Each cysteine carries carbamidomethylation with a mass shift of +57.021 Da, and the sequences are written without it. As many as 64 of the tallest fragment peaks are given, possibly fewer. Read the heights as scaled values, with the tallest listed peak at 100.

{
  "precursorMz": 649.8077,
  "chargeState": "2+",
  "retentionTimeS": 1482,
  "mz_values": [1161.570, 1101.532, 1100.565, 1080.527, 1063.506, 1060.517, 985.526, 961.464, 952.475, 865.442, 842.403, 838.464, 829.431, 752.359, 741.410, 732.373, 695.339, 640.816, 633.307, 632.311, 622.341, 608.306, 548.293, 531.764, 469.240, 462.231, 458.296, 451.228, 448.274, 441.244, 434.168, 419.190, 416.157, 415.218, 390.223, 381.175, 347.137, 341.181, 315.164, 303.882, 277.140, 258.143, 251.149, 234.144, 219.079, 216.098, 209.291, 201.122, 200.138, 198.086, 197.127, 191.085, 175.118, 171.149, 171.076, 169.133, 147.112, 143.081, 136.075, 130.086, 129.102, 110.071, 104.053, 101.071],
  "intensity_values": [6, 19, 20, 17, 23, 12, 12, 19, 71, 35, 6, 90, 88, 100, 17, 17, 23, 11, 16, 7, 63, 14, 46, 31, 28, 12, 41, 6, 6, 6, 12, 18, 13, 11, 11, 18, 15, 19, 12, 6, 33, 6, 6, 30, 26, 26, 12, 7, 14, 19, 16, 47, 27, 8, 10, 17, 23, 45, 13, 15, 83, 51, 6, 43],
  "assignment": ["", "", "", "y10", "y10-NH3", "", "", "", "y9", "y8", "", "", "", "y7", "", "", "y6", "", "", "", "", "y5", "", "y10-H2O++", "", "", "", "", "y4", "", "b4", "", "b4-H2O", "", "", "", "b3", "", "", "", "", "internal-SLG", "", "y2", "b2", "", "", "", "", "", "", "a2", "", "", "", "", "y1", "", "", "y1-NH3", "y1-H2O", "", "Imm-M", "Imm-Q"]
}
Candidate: SMQSLGSCTISK
Confidence: near certain, 99%
Precursor mass error: +0.2 ppm | Share of listed intensity explained: 40% | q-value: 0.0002 | Species: Homo sapiens | Measured neutral mass: 1297.601 Da | Order taken from the database: S1-M2, T9-I10

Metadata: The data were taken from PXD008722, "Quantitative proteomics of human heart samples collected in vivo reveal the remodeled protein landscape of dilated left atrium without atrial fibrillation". Species sampled: Homo sapiens. The sample: material: right atrium biopsy; clinical group: mitral valve regurgitation; fraction: 9. The proteins underwent trypsin digestion. Acquired on Q Exactive with HCD.